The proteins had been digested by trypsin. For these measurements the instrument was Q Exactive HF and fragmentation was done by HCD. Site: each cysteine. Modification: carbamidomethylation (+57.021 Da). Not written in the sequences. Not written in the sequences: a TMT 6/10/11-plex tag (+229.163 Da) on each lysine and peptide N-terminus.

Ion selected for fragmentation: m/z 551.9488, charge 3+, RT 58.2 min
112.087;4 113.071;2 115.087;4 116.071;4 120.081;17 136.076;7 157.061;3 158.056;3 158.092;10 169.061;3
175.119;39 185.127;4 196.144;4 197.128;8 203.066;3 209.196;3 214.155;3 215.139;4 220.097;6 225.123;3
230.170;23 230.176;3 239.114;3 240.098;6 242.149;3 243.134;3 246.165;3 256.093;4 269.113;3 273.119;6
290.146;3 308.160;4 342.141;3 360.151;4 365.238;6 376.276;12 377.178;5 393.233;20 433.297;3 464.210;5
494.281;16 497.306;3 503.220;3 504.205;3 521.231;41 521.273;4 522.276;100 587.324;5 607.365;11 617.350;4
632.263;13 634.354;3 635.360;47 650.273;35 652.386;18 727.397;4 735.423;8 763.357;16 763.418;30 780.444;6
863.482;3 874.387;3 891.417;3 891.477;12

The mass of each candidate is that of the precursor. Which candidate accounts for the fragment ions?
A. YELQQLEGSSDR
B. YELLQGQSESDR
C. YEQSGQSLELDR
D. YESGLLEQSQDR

Option A. A count of matched b and y ions gives 13 for A, 6 for B, 4 for C and 4 for D.

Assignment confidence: very high
Peak identities:
112.087,imm R-NH3
136.076,imm Y
158.092,y1-NH3+
175.119,y1+
203.066,int SD
214.155,int LQ-CO
215.139,int EL-CO
225.123,int EL-H2O
230.170,whole tag
242.149,int LQ
243.134,int EL
273.119,y2-NH3+
290.146,y2+
360.151,y3-NH3+
365.238,a1+
377.178,y3+
393.233,b1+
464.210,y4+
494.281,a2+
503.220,y5-H2O+
504.205,y5-NH3+
521.231,y5+
522.276,b2+
607.365,a3+
617.350,b3-H2O+
632.263,y6-H2O+
635.360,b3+
650.273,y6+
735.423,a4+
763.357,y7+
763.418,b4+
863.482,a5+
874.387,y8-NH3+
891.417,y8+
891.477,b5+